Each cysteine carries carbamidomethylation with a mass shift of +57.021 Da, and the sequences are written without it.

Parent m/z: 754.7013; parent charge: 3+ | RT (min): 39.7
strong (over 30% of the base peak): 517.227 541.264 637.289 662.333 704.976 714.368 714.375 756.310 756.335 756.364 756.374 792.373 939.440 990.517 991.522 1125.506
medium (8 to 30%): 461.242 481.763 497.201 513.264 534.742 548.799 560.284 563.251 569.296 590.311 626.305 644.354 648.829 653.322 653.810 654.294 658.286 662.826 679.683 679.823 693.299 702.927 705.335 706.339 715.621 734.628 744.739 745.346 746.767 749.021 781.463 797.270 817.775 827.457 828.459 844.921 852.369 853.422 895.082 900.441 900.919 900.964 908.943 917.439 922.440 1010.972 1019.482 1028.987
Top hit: GKAQEISIYFGEFSDNDITK
P(correct): 90%
Mods: none
Precursor mass error: -1.4 ppm
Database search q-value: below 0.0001
Observed mass: 2261.082 Da
Stretches of unproven order: G1-S7, N16-K20
Interpreted peaks:
590.311  y5
705.335  y6
792.373  y7
939.440  y8
534.742  y9^2+
1125.506  y10
563.251  y10^2+
714.375  b7
827.457  b8
990.517  b9
569.296  b10^2+
662.333  b12^2+
560.284  b10-18^2+
653.322  b12-18^2+
653.810  b12-17^2+
749.021  p-17^3+
497.201  int. YFGE

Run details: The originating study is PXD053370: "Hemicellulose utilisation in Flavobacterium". The sample was taken from Flavobacterium sp. F52. Sample details: material: whole cells; medium: minimal A medium with glucose. Protein cleavage by trypsin. Instrument of acquisition: Orbitrap Fusion.